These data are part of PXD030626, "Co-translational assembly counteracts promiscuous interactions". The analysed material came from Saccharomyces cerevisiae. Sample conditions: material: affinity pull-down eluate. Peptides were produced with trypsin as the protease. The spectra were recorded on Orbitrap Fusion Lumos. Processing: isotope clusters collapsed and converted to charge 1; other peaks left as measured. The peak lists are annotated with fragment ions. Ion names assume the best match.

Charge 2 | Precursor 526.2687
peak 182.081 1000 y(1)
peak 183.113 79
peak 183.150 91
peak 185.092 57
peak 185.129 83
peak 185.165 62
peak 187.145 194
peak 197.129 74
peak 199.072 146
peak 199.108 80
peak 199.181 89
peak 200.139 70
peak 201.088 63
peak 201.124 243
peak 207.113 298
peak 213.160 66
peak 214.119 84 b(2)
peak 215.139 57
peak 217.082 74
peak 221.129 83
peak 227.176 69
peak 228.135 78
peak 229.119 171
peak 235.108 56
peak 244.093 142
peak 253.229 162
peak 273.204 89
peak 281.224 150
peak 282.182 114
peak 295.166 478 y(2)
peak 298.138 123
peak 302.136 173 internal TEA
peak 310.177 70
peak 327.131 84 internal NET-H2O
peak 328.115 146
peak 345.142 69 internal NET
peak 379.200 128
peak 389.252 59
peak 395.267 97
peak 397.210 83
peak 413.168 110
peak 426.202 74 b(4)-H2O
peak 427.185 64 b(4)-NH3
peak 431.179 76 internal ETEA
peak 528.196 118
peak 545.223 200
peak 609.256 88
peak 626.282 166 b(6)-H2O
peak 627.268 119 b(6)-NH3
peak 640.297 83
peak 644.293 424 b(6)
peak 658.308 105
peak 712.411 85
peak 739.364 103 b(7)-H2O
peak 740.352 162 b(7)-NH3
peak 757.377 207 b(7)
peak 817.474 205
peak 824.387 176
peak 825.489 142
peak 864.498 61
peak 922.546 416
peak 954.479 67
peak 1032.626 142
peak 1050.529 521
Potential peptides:
  VNETEAILY (confidence 0.98)
Calculated monoisotopic mass: 1050.5233 Da | Matched intensity: 35% | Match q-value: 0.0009 | Order not fixed by the main ion series: V1-N2, E3-A6